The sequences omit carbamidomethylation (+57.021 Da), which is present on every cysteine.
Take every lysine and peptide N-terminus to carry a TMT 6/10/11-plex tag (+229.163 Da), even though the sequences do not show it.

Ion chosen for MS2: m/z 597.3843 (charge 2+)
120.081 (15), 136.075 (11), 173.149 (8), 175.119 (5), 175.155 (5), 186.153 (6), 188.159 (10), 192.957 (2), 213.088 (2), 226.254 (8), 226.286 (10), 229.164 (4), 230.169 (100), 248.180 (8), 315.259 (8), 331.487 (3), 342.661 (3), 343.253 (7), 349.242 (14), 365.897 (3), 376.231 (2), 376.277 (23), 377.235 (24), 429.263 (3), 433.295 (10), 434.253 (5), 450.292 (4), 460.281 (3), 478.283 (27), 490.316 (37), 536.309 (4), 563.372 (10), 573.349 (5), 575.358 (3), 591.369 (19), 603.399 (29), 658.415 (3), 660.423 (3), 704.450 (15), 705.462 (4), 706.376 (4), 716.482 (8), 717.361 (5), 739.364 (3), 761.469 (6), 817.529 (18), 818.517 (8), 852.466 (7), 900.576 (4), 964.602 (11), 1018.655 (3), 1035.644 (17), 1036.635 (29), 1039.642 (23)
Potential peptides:
* FTILGGK (0.99)
Molecular formula: C51[13C]8H98N10[15N]2O13
Theoretical neutral mass: 1192.7585 Da
Matched intensity: 59%
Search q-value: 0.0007
Protein's organism: Homo sapiens
Interpreted peaks: {"376.277": "y1", "433.295": "y2", "490.316": "y3", "603.399": "y4", "716.482": "y5", "817.529": "y6", "377.235": "b1", "478.283": "b2", "591.369": "b3", "704.450": "b4", "761.469": "b5", "349.242": "a1", "450.292": "a2", "563.372": "a3", "120.081": "imm F", "230.169": "cleaved tag"}

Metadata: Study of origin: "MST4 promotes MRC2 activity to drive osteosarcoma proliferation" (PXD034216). The sample originates from Homo sapiens. Experimental condition: strain: SaOS-2; material: osteosarcoma cells; tmt mix: MST4 overexpression and empty vector control, three replicates each. The digest was prepared with trypsin. How were the spectra acquired? On Orbitrap Fusion, using HCD.